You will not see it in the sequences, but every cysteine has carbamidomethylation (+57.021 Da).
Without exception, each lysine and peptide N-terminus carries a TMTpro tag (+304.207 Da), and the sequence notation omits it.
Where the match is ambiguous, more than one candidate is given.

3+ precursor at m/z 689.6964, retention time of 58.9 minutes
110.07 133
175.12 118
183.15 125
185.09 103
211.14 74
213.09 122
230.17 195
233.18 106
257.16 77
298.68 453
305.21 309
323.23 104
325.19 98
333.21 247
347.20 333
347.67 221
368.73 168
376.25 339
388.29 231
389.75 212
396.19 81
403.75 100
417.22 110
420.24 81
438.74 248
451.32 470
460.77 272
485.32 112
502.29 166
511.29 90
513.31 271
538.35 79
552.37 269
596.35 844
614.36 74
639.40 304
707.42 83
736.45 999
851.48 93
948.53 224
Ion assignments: [(110.07, "H immonium"), (183.15, "int(PL-CO)"), (185.09, "int(PS)"), (211.14, "int(PL)"), (213.09, "int(PD)"), (257.16, "b2^2"), (298.68, "b3-H3PO4^2"), (305.21, "cleaved tag"), (325.19, "int(PLN)"), (347.20, "b4-H3PO4^2"), (347.67, "b3^2"), (368.73, "y4^2"), (376.25, "b1"), (396.19, "b4^2"), (403.75, "b5-H3PO4^2"), (451.32, "y1"), (460.77, "b6-H3PO4^2"), (485.32, "a2"), (511.29, "b7-H3PO4^2"), (513.31, "b2"), (552.37, "y2"), (596.35, "b3-H3PO4"), (639.40, "y3"), (736.45, "y4"), (851.48, "y5"), (948.53, "y6")]
Call: AHT(ph)PLNTPDPSTK
Posterior probability: 0.99
Alternatives: none found
Molecular formula: C75[13C]14H146N19[15N]4O30P
Measured neutral mass: 2066.067 Da
Residues whose order the peaks leave open: L5-T7

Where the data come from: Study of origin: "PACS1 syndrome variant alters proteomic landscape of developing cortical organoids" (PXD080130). In terms of species, the sample is from Homo sapiens. Conditions of this sample: material: cortical organoids. Cleaved with trypsin. Run on Orbitrap Fusion Lumos, fragmented with HCD.